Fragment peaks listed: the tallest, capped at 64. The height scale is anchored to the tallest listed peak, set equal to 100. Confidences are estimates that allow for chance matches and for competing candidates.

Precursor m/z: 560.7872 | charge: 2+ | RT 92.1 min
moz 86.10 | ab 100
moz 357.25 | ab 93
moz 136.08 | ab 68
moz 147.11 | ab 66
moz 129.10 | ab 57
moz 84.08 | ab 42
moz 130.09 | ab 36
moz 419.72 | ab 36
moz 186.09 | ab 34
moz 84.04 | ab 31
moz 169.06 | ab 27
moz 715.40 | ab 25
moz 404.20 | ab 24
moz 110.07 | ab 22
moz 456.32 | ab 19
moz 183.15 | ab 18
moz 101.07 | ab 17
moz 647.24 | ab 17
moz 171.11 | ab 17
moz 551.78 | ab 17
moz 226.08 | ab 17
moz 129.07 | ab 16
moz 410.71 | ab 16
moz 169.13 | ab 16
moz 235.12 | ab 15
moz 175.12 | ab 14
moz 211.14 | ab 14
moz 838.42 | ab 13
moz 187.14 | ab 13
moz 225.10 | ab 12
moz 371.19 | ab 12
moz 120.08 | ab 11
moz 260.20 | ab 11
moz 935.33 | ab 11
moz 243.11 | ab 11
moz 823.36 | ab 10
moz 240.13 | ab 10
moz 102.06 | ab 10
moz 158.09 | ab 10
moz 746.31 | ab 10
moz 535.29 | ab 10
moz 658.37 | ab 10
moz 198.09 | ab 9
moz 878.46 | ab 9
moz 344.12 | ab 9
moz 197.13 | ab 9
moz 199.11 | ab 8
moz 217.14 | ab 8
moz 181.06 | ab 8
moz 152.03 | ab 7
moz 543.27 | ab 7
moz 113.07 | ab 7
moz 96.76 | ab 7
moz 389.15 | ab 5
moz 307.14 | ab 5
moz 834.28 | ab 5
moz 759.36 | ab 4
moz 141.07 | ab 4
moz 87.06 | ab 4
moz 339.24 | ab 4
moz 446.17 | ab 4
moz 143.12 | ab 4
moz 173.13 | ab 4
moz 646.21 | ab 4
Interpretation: QNYGSDVPLK
Conf.: firm
Monoisotopic mass: 1119.5560 Da
Mass error: +3.4 ppm
Bonds covered: 7 of 9
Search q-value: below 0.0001
From protein: Proteasome subunit alpha type (TRIADDRAFT_63422, B3SAI5)
Observed mass: 1119.560 Da
Ions assigned:
84.04	Q-NH3 immonium
84.08	K-NH3 immonium
86.10	L/I immonium
87.06	N immonium
101.07	a1
129.10	y1-H2O
130.09	y1-NH3
136.08	Y immonium
147.11	y1
169.13	int(VP-CO)
183.15	int(PL-CO)
197.13	int(VP)
211.14	int(PL)
225.10	b2-H2O
226.08	b2-NH3
243.11	b2
260.20	y2
339.24	y3-H2O
357.25	y3
389.15	b3-NH3
446.17	b4-NH3
456.32	y4
551.78	p-H2O^2+
647.24	b6-H2O
658.37	y6
715.40	y7
746.31	b7-H2O
878.46	y8

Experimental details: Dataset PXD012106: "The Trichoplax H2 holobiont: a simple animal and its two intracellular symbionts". Species sampled: Trichoplax sp. H2. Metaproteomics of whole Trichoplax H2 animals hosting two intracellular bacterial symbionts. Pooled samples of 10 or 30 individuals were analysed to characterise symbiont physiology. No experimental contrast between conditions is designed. Experimental condition: material: whole animals. Peptides were generated by digestion with trypsin. Instrument = Q Exactive; fragmentation = HCD.